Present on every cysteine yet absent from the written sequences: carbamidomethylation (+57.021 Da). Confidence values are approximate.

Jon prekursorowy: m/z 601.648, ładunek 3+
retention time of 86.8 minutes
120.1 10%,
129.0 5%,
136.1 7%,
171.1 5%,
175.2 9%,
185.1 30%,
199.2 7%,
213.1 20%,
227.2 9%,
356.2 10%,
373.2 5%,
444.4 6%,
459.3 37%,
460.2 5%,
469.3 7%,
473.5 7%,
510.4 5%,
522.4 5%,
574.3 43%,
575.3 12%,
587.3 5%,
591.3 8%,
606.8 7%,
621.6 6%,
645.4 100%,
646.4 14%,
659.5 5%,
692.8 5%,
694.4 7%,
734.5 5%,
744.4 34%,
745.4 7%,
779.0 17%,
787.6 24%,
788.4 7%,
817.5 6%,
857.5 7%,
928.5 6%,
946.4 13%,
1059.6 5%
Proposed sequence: VLFSGSPEELVADANVR (prob. 99%)
Mods: none
Molecular formula: C79H127N21O27
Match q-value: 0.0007
Measured neutral mass: 1801.922 Da
Residues whose order the peaks leave open: V1-L2, F3-S6, P7-E8, A14-V16
Interpreted peaks:
ion	m/z
y6	645.4
y5	574.3
y4	459.3
y7	744.4
a2	185.1
b2	213.1
y6 M+1	646.4
b9	946.4
y5 M+1	575.3
imm F	120.1
y1	175.2
b6	591.3
y7 M+1	745.4
y8	857.5
b9-H2O	928.5
b8	817.5
b10	1059.6
y4 M+1	460.2

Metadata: The study covers Rhizobium sp. Leaf68 and Sphingomonas sp. Leaf257. The digestion used trypsin. For these measurements the instrument was Orbitrap Fusion and fragmentation was done by HCD. Fragment tolerance: 0.5 m/z.